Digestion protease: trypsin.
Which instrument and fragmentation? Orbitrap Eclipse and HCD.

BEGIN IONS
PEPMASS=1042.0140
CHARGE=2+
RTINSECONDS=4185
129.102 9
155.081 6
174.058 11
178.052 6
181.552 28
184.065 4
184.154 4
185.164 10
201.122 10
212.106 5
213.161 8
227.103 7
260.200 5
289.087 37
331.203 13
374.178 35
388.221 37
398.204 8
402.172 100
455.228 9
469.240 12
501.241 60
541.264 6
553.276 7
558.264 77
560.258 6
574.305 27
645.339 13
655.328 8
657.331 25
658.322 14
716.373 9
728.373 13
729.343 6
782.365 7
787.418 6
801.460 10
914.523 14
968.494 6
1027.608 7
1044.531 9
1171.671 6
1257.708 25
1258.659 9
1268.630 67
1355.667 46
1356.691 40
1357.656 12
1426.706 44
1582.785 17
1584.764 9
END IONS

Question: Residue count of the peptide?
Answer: 21 amino acid residues.

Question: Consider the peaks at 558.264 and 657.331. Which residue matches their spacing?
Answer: The gap comes to 99.067. The residue that fits is valine (V), residue mass 99.068.

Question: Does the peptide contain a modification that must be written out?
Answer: Yes, specifically acetylation on the N-terminus.

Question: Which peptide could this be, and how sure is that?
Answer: [+42.0106]-MDLVGVASPEPGTAAAWGPSK
ID confidence: 99%

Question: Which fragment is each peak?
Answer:
331.20 y3 +PSK
388.22 y4 +G
574.31 y5 +W
645.34 y6 +A
716.37 y7 +A
787.42 y8 +A
1268.63 y13
1355.67 y14 +S
1426.71 y15 +A
1582.79 y17 +GV
174.06 b1 +[+42.0106]-M
289.09 b2 +D
402.17 b3 +L
501.24 b4 +V
558.26 b5 +G
657.33 b6 +V
728.37 b7 +A
129.10 y1-H2O
374.18 a3
155.08 int(PG)
185.16 int(LV-CO)
213.16 int(LV)
227.10 int(PE)
398.20 int(PGTAA)
469.24 int(PGTAAA)

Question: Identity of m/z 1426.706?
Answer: mz=1426.706; ion=y15; description=the last 15 residues (ASPEPGTAAAWGPSK), charge 1+

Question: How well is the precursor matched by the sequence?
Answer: We calculate m/z 1042.0119, so the error is +2.0 ppm.

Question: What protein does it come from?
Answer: Serine/threonine-protein kinase RIO3 (RIOK3, O14730), residues 1 to 21.